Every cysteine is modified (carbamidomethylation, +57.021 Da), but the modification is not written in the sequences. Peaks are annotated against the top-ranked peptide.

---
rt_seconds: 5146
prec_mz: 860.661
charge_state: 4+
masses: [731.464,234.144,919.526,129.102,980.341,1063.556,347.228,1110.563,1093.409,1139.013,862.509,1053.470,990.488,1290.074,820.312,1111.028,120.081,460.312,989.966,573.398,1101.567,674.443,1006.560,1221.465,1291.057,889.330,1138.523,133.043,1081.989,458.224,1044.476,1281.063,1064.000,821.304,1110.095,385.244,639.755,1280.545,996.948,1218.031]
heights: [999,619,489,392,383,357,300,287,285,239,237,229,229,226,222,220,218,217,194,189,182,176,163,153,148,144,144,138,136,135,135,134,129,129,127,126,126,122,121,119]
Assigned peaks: 120.081 imm. F; 129.102 y(1)-H2O; 133.043 imm. C(cam); 234.144 y(2); 347.228 y(3); 385.244 int GTLL; 458.224 b(4); 460.312 y(4); 573.398 y(5); 639.755 b(11)^2; 674.443 y(6); 731.464 y(7); 820.312 b(7); 862.509 y(8); 919.526 y(9); 980.341 b(8); 1006.560 y(10); 1101.567 y(23)-NH3^2; 1280.545 b(25)-H2O^2; 1281.063 b(25)-NH3^2
Proposed sequence: KEAESCDCLQGFQLTHSLGGGTGSGMGTLLISK - toss-up; KEAESCDCLQGFQLTHSLGGGTGSGMGTLLLSK - toss-up
Precursor neutral mass: 3438.615 Da

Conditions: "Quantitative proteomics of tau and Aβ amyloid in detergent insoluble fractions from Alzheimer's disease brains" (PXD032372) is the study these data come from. Taxonomy: Homo sapiens. Sample details: material: frontal cortex; clinical group: Alzheimer's disease. Digestion protease: trypsin. Spectra from Orbitrap Eclipse, fragmentation method HCD.